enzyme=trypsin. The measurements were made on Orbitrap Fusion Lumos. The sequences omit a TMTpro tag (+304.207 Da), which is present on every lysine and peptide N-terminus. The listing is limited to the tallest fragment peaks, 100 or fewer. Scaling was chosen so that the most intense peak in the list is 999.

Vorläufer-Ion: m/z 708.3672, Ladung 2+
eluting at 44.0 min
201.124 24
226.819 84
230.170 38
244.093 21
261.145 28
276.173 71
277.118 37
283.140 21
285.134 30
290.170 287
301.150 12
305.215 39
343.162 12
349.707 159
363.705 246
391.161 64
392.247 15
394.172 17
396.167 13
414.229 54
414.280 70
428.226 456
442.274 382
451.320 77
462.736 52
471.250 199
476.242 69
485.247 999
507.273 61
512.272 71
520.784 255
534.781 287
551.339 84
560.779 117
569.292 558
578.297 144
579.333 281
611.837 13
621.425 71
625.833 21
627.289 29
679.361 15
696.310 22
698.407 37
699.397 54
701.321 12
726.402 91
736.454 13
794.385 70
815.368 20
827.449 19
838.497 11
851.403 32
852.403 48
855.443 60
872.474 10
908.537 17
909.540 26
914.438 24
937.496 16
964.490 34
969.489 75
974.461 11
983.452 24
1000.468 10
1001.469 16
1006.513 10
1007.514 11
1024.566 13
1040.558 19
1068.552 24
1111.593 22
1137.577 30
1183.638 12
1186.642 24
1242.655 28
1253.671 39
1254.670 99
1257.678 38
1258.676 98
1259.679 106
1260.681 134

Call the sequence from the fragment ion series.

Precursor at m/z 708.3672 and 2+, hence neutral mass 1414.720 Da.

b series, read from the N-terminus, starting from a proton (1.007):
b1 442.274: +441.267 = H with the terminal +304.21
b2 579.333: +137.059 = H
b3 726.402: +147.069 = F
b4 855.443: +129.041 = E
b5 969.489: +114.046 = N
b6 1068.552: +99.063 = V
Last b ion to whole peptide (MH+, less water): 329.16 = a gap that this step does not resolve

Together the steps give HHFENV(329.16 Da), with each open stretch written as its mass.

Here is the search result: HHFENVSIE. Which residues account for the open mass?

SIE weighs 329.159, for the gap of 329.16.
Peptide mass: 1414.717 Da (calculated).

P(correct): 0.98
Fragment ions:
261.145 y2
974.461 y8
442.274 b1
579.333 b2
726.402 b3
855.443 b4
428.226 b4 2+
969.489 b5
485.247 b5 2+
1068.552 b6
534.781 b6 2+
578.297 b7 2+
476.242 b5-H2O 2+
1137.577 b7-H2O
569.292 b7-H2O 2+
625.833 b8-H2O 2+
414.280 a1
551.339 a2
698.407 a3
827.449 a4
1040.558 a6
201.124 SI internal
244.093 EN internal
277.118 FE internal
283.140 NVS-H2O internal
285.134 HF internal
301.150 NVS internal
343.162 ENV internal
391.161 FEN internal
305.215 tag ion
Likely interfering peptide: SDATDGIK (2+, m/z 707.91): y1 451.320, b2 507.273, y3 621.425, b4 679.361, y4 736.454, b5 794.385, b6 851.403, y6 908.537, b7 964.490